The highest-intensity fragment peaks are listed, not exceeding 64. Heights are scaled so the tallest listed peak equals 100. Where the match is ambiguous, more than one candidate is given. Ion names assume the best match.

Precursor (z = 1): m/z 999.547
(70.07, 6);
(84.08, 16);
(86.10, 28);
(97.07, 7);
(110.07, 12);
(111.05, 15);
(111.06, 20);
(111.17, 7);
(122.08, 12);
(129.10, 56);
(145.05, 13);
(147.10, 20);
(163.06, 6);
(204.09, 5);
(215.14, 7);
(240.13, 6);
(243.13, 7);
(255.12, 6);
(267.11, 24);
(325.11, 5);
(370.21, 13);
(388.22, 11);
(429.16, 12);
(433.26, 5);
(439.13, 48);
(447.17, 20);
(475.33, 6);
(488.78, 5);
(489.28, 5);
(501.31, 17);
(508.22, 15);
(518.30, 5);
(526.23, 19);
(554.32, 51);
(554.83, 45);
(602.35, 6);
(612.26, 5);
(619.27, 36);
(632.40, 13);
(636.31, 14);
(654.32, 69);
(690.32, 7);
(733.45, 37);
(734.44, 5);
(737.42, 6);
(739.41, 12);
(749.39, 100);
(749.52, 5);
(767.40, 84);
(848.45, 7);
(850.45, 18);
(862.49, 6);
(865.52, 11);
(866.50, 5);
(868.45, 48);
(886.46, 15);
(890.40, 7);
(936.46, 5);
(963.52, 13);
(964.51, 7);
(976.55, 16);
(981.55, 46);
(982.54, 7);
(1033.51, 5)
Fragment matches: 632.40 is y6 | 733.45 is y7 +T | 862.49 is y8 +E | 267.11 is b2 +HE | 526.23 is b5 +TGT | 654.32 is b6 +K | 767.40 is b7 +I | 868.45 is b8 +T | 215.14 is y2-H2O | 508.22 is b5-H2O | 636.31 is b6-H2O | 749.39 is b7-H2O | 850.45 is b8-H2O | 739.41 is a7 | 981.55 is precursor-H2O | 388.22 is internal-TGTK | 84.08 is K-NH3 immonium | 86.10 is L/I immonium | 110.07 is H immonium
Proposed peptide: HETGTKITI [confident]
Modified residues: none
Chemical formula: C43H74N12O15
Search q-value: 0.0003
Neutral mass: 998.540 Da
Stretches of unproven order: G4-T5

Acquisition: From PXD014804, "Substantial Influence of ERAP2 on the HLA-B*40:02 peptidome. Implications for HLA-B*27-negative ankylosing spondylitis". Derived from Homo sapiens. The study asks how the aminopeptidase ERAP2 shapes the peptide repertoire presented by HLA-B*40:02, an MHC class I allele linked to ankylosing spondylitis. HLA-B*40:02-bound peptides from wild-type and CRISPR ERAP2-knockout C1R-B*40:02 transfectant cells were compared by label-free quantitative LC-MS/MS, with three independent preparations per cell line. Conditions of this sample: strain: HMy2.C1R transfected with HLA-B*40:02; material: B lymphoblastoid cells; extract: HLA class I-bound peptides (W6/32 immunoaffinity, acid elution). Data were acquired on peptides that had not been treated with a protease. Setup: Q Exactive, HCD.